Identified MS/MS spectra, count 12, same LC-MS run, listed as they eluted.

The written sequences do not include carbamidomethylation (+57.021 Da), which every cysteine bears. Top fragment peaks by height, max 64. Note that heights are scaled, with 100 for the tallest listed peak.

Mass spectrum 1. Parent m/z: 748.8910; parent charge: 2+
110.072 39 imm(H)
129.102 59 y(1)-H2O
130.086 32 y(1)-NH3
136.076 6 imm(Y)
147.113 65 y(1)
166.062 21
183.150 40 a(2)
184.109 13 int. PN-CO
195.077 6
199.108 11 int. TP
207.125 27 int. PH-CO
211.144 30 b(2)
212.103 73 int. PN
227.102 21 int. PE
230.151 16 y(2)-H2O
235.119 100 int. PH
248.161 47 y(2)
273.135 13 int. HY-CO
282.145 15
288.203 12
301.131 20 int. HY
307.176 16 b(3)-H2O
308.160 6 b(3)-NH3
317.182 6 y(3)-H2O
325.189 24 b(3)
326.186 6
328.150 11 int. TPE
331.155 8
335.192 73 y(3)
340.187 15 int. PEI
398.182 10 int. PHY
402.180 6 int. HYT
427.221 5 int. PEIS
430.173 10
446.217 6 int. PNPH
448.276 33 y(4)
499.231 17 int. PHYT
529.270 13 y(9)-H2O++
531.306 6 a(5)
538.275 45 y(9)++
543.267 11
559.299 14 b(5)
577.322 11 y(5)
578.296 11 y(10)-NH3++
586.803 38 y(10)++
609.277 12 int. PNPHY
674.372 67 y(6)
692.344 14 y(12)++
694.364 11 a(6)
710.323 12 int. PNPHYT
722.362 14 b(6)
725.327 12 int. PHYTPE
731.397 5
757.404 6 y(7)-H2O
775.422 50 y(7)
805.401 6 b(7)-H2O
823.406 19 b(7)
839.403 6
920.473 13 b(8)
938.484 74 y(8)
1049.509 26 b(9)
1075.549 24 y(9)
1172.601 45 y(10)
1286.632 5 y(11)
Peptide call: LPNPHYTPEISTK, probability 0.99
Mods: none
Intensity explained: 93%
Bonds covered: 12 of 12
Precursor neutral mass: 1495.767 Da

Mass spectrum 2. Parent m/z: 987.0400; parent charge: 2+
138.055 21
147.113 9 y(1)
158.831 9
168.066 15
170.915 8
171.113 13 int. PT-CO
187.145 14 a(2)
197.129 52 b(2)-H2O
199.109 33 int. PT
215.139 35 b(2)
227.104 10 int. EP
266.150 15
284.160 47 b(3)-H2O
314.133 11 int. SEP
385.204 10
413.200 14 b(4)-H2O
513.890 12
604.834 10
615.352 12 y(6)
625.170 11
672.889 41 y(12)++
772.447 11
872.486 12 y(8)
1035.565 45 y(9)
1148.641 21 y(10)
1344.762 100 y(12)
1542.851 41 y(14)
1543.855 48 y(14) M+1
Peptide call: ITSEPTPVIYTRPGNTVK, probability 0.90
Mods: none
Intensity explained: 82%
Bonds covered: 8 of 17
Precursor neutral mass: 1972.065 Da

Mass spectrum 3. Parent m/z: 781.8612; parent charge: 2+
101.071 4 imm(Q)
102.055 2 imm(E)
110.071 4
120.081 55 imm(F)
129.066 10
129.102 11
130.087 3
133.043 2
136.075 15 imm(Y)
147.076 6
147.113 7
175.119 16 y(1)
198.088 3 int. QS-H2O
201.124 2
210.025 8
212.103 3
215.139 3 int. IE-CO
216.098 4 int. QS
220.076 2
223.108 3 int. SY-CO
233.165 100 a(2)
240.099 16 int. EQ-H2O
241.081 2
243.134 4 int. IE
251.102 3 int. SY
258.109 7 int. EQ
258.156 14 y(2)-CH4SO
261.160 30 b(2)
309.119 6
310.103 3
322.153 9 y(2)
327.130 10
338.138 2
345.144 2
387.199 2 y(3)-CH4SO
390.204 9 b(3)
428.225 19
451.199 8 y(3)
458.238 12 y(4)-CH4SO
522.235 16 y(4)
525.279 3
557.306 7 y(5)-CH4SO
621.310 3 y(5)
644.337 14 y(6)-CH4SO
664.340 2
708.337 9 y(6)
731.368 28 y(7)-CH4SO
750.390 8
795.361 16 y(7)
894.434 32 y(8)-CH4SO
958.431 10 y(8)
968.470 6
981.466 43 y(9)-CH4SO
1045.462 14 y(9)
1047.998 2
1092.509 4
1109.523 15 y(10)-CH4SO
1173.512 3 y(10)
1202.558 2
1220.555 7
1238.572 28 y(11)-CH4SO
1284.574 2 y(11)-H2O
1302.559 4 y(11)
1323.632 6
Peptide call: FIEQSYSSVAEM[Oxidation]R, probability 0.99
Mods: oxidation on M12
Intensity explained: 79%
Bonds covered: 11 of 12
Precursor neutral mass: 1561.708 Da

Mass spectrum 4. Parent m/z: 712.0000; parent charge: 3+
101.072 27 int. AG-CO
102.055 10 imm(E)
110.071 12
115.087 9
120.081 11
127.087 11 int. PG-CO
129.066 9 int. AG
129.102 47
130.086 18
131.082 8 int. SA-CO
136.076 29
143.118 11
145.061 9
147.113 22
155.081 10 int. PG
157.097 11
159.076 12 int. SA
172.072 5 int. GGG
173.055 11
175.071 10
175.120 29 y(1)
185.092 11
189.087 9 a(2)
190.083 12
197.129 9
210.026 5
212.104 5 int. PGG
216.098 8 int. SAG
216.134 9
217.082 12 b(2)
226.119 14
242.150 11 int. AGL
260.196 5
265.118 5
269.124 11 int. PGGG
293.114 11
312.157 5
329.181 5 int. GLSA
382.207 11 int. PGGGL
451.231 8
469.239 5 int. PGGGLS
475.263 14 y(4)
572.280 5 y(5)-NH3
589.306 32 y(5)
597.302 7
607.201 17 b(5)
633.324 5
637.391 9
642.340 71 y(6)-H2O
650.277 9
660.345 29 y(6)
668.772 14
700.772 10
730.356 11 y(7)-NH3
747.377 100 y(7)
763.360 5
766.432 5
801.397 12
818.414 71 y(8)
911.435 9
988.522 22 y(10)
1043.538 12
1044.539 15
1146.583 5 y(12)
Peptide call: SEENM[Oxidation]PGGGLSAGLASANSNVR, probability 0.90
Mods: oxidation on M5
Intensity explained: 59%
Bonds covered: 10 of 21
Precursor neutral mass: 2132.978 Da

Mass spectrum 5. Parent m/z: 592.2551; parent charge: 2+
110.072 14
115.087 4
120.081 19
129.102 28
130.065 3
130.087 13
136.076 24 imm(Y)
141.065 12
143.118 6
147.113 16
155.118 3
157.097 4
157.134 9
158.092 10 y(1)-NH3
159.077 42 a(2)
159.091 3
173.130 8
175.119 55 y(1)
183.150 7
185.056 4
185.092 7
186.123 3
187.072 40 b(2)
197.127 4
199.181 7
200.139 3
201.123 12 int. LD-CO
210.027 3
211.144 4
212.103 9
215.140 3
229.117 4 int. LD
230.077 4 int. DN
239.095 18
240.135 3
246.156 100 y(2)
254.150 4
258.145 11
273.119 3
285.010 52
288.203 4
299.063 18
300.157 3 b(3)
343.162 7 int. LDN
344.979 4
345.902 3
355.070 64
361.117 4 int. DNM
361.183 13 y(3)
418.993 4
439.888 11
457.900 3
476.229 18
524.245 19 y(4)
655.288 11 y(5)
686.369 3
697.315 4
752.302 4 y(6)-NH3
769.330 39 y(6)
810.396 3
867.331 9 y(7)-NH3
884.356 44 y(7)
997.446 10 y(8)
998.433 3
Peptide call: DALDNMYDAR, probability 0.99
Mods: none
Intensity explained: 51%
Bonds covered: 8 of 9
Precursor neutral mass: 1182.496 Da

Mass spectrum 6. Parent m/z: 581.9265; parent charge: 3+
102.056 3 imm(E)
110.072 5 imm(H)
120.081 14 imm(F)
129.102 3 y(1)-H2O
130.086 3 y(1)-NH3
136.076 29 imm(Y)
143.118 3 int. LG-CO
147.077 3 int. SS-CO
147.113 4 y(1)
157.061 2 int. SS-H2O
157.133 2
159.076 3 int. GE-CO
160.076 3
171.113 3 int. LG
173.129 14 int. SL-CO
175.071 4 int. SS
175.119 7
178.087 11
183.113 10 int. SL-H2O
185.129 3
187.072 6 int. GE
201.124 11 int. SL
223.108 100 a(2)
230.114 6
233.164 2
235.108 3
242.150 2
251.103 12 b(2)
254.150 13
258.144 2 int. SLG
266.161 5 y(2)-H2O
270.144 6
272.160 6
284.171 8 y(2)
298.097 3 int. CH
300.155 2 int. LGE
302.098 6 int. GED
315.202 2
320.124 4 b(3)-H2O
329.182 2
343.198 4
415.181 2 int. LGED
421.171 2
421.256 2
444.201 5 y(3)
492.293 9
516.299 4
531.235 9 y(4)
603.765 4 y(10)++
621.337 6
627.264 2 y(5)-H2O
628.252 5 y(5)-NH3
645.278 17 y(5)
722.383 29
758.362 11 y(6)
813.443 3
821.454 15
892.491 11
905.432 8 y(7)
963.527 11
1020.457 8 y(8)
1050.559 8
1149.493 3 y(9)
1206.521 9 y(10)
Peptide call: SYSSLGEDFLNSCHK, probability 0.99
Mods: only the fixed ones
Intensity explained: 67%
Bonds covered: 11 of 14
Precursor neutral mass: 1742.758 Da

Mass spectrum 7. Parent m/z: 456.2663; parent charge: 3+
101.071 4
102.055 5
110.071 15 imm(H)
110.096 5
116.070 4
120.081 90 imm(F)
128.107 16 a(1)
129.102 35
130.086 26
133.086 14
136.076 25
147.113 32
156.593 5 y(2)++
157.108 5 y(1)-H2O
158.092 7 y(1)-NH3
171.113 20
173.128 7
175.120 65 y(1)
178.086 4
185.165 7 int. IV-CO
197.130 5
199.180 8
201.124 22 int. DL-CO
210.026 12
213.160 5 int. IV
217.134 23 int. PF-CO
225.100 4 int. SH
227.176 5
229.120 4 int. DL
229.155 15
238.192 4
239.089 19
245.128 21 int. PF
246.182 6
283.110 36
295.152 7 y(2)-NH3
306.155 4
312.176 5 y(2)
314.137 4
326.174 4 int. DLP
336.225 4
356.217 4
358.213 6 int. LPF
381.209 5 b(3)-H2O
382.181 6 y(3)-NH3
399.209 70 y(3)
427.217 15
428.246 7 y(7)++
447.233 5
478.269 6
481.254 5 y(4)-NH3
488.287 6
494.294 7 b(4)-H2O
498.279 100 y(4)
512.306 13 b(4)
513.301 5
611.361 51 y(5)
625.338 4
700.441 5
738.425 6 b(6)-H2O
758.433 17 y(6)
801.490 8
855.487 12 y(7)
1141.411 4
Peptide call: [Acetyl]-LKDLPFIVSHR, probability 0.99
Mods: acetylation on the N-terminus
Intensity explained: 63%
Bonds covered: 7 of 10
Precursor neutral mass: 1365.777 Da

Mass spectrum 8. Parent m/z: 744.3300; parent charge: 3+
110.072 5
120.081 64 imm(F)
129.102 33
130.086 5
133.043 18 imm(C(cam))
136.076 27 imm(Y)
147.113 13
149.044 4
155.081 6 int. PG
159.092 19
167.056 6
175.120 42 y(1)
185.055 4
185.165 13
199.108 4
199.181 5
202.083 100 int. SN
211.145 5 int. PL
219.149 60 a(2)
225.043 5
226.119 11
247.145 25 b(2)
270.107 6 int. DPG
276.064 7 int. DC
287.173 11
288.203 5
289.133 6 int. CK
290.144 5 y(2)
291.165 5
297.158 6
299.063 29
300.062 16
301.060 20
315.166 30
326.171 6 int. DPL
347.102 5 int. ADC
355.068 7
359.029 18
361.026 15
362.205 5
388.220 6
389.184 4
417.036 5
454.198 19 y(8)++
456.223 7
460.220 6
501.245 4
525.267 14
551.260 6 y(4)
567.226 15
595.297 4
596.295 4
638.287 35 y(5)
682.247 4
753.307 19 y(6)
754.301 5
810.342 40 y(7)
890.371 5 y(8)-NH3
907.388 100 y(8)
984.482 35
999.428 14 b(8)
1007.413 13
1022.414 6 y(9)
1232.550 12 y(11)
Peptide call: VFADCKYDPLDPGDSNFDR, probability 0.99
Mods: only the fixed ones
Intensity explained: 60%
Bonds covered: 10 of 18
Precursor neutral mass: 2229.968 Da

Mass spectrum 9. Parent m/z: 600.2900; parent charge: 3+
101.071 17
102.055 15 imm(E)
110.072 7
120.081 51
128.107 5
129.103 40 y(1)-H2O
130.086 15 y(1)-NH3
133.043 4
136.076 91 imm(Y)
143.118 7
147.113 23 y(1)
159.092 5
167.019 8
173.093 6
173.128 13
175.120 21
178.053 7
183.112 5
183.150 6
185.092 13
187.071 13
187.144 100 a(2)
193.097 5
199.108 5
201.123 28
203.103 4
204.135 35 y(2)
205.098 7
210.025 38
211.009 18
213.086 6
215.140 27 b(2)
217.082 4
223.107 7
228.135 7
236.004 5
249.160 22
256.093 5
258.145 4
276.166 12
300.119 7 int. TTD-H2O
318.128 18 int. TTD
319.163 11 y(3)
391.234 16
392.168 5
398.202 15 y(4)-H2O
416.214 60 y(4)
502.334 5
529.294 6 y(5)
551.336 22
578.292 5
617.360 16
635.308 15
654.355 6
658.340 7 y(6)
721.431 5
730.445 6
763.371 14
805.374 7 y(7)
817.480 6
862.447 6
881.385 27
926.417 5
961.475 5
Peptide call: TITTDIEGYM[Oxidation]ELPDGK, probability 0.90
Mods: oxidation on M10
Intensity explained: 48%
Bonds covered: 8 of 15
Precursor neutral mass: 1797.848 Da

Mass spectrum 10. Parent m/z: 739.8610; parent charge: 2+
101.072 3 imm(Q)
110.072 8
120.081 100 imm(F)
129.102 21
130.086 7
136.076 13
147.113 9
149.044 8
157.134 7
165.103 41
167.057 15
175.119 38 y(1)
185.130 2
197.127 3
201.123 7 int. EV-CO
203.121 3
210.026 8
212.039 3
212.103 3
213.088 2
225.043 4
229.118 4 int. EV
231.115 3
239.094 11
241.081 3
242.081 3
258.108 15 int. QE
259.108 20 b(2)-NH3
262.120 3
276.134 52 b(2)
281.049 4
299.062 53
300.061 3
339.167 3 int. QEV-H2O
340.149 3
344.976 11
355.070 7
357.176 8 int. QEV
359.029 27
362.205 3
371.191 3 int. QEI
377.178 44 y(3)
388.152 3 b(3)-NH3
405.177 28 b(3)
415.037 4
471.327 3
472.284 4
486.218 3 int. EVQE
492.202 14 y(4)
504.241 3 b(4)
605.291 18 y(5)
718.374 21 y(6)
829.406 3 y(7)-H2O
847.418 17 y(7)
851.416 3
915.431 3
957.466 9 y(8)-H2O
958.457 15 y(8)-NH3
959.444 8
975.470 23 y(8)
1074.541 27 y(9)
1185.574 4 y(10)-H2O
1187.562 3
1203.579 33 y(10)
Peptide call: FQEVQEILDSDR, probability 0.99
Mods: none
Intensity explained: 62%
Bonds covered: 9 of 11
Precursor neutral mass: 1477.707 Da

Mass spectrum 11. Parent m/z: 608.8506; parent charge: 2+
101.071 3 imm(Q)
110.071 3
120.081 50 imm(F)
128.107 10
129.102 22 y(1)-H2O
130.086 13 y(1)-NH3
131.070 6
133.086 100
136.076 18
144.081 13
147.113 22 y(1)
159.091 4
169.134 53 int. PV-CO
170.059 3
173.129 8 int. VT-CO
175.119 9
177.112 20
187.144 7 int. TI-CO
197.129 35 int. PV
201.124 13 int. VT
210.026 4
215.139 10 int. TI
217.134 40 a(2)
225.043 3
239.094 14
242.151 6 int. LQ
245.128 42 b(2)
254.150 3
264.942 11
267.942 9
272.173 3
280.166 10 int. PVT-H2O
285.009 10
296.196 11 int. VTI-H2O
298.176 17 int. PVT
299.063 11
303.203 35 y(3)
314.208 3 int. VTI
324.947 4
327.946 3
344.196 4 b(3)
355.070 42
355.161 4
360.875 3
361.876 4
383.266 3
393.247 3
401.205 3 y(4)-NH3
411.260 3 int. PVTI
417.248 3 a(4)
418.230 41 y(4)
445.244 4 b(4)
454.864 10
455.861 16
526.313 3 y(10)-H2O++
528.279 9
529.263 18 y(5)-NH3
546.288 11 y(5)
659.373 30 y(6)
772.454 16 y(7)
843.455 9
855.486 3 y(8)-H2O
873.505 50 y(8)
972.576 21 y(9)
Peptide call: FPVTILQN[Deamidated]GVK, probability 0.99
Mods: deamidation on N8
Intensity explained: 63%
Bonds covered: 8 of 10
Precursor neutral mass: 1215.687 Da

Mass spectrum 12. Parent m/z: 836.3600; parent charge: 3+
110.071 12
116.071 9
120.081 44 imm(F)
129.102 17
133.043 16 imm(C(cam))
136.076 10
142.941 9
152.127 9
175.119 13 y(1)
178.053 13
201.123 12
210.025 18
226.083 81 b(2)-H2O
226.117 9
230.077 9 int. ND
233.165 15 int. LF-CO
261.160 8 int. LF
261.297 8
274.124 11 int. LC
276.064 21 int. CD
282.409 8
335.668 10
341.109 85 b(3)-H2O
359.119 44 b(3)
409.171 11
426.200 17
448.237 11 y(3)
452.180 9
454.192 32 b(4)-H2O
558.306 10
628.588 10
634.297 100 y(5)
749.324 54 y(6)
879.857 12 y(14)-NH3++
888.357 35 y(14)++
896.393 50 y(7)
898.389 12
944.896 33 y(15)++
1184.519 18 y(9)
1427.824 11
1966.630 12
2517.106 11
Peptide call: ENDLFLCDTNTCKFDGECLR, probability 0.90
Mods: only the fixed ones
Intensity explained: 74%
Bonds covered: 9 of 19
Precursor neutral mass: 2506.058 Da

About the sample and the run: The sample analysed here came from Homo sapiens. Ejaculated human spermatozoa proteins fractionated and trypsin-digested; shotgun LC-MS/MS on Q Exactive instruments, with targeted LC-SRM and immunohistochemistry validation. The sample: material: ejaculated spermatozoa. Protein digestion was performed with trypsin. Peptides were fragmented with HCD.